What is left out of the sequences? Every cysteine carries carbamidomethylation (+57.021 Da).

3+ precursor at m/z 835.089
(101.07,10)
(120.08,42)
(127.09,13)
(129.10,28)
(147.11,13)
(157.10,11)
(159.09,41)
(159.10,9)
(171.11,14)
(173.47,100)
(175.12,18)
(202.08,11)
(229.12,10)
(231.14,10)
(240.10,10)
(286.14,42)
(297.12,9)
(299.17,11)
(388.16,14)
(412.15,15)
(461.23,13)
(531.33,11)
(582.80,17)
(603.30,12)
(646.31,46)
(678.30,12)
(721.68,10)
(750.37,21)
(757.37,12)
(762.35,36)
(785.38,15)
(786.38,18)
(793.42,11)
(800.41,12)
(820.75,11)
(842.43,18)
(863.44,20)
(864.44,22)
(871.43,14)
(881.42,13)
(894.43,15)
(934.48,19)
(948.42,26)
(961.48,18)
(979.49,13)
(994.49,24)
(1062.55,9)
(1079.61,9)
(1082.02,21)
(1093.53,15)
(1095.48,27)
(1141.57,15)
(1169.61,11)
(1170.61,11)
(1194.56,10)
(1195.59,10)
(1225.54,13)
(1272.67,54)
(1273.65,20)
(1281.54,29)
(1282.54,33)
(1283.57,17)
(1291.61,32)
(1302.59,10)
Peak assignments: no assignments
Best hit: not identified

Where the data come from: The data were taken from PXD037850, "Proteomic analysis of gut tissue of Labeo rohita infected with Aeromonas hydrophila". Material from Labeo rohita was analysed. Sample conditions: material: intestine tissue; treatment: vehicle (PBS injection); time: 48 hours post infection. The digesting enzyme was trypsin. These are HCD spectra acquired on Orbitrap Fusion.